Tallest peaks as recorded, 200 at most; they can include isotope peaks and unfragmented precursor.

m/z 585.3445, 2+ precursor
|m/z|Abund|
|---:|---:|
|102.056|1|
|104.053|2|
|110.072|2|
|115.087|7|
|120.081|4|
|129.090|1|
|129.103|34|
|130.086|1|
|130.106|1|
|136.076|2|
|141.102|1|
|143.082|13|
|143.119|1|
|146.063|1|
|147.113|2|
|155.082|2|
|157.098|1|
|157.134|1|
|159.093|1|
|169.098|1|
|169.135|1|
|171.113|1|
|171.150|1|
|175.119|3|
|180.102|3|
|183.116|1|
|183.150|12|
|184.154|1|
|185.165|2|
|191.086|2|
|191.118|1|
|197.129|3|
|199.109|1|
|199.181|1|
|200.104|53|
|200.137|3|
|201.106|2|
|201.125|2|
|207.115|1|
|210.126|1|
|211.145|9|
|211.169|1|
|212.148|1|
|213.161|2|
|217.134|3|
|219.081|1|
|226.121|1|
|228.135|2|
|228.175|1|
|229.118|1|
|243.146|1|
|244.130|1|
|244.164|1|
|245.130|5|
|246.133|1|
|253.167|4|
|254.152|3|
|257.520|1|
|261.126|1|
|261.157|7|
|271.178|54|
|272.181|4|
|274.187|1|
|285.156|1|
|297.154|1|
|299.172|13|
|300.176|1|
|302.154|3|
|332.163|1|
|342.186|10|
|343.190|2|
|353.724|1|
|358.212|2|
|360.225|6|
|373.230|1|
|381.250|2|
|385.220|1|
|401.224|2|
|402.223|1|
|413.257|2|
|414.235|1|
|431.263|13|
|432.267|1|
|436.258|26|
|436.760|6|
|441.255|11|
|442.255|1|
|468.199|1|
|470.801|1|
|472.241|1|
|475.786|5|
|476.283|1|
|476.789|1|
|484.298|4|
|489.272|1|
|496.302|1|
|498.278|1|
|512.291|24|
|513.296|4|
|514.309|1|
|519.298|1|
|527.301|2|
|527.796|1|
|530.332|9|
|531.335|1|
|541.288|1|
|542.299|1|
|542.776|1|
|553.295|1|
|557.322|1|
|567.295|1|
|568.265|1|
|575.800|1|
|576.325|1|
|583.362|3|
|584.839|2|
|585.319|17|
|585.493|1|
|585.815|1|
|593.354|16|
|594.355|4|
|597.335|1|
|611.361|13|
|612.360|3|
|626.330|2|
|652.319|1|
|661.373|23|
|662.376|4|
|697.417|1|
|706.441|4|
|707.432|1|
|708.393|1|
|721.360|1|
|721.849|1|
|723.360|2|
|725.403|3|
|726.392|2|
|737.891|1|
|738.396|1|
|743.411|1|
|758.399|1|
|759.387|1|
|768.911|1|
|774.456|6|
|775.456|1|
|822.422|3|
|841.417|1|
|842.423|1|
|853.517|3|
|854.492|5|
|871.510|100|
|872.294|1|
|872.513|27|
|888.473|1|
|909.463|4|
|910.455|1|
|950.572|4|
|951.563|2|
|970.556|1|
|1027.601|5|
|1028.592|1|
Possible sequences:
#1 AAGVPIMVAVNK: near certain
PTMs: none
Calculated mass: 1168.6638 Da
Precursor error: +9.1 ppm
Share of listed intensity explained: 73%
Taxon: Nitratidesulfovibrio vulgaris
Order not fixed by the main ion series: none
Ion assignments: 104.053: immonium M; 115.087: a(2)+; 129.103: y(1)-H2O+; 130.086: y(1)-NH3+; 130.106: y(1)-H2O+ M+1; 143.082: b(2)+; 143.119: int. VA-CO; 147.113: y(1)+; 157.098: int. GV; 169.135: int. VP-CO; 171.113: int. VA; 183.150: int. PI-CO; 184.154: int. PI-CO M+1; 197.129: int. VP; 200.104: b(3)+; 201.106: b(3)+ M+1; 211.145: int. PI; 212.148: int. PI M+1; 228.135: int. AGV; 243.146: y(2)-H2O+; 244.130: y(2)-NH3+; 254.152: int. GVP; 261.157: y(2)+; 271.178: a(4)+; 272.181: a(4)+ M+1; 285.156: int. AVN; 299.172: b(4)+; 300.176: b(4)+ M+1; 302.154: int. MVA; 342.186: int. PIM; 343.190: int. PIM M+1; 360.225: y(3)+; 401.224: int. MVAV; 402.223: int. MVAV M+1; 414.235: y(4)-NH3+; 431.263: y(4)+; 432.267: y(4)+ M+1; 436.258: y(8)++; 436.760: y(8)++ M+1; 441.255: int. VPIM; 442.255: int. VPIM M+1; 512.291: int. PIMVA; 513.296: int. PIMVA M+1; 514.309: y(10)++; 530.332: y(5)+; 531.335: y(5)+ M+1; 611.361: int. PIMVAV; 612.360: int. PIMVAV M+1; 661.373: y(6)+; 662.376: y(6)+ M+1; 774.456: y(7)+; 775.456: y(7)+ M+1; 871.510: y(8)+; 872.513: y(8)+ M+1; 1027.601: y(10)+

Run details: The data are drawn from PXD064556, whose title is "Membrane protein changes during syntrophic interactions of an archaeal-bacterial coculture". Species listed for the study: Nitratidesulfovibrio vulgaris str. Hildenborough and Methanococcus maripaludis S2. The protein sample was treated with trypsin for digestion. Instrument and fragmentation method: Orbitrap Exploris 480, HCD.